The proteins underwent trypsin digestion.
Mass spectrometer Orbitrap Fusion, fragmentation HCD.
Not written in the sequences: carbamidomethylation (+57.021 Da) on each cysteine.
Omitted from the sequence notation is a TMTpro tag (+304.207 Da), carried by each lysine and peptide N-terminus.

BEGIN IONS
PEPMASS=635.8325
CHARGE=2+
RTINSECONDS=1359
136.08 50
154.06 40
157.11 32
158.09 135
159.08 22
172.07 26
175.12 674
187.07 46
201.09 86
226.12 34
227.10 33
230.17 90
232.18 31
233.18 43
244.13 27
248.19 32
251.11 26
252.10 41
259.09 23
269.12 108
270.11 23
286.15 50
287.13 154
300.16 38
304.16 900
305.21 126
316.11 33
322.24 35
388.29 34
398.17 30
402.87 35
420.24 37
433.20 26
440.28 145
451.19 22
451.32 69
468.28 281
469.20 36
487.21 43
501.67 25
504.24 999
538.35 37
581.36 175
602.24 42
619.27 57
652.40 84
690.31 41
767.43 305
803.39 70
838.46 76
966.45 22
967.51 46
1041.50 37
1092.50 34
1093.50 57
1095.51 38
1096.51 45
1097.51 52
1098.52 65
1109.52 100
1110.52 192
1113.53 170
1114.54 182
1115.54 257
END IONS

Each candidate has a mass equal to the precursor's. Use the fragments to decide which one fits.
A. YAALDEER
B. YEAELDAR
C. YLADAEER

C, i.e. YLADAEER. Matched fragment ions of the b and y series: 7 for A, 3 for B and 13 for C.

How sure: 0.99
Fragment annotation: 136.08: imm Y | 157.11: y1-18 | 158.09: y1-17 | 159.08: AD-28 internal | 175.12: y1 | 187.07: AD internal | 201.09: AE internal | 259.09: EE internal | 286.15: y2-18 | 287.13: y2-17 | 300.16: LAD internal | 304.16: y2 | 305.21: tag ion | 316.11: DAE internal | 433.20: y3 | 440.28: a1 | 468.28: b1 | 487.21: y4-17 | 504.24: y4 | 581.36: b2 | 602.24: y5-17 | 619.27: y5 | 652.40: b3 | 690.31: y6 | 767.43: b4 | 803.39: y7 | 838.46: b5 | 967.51: b6